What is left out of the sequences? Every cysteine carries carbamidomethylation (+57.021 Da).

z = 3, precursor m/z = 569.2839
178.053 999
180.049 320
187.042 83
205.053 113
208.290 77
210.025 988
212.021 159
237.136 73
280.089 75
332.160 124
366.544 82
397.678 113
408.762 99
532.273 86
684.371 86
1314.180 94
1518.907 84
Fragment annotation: 684.371 (y6+), 532.273 (b4+), 332.160 (b5++), 397.678 (b6++)
Assignment: TRHHMMLDGQINPR
Posterior probability: 90%
Intensity explained: 11% | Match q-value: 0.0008

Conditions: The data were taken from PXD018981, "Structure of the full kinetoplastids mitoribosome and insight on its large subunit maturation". Species in the dataset: Leishmania tarentolae and Trypanosoma cruzi cruzi. Proteolysis: trypsin. Acquired on Q Exactive.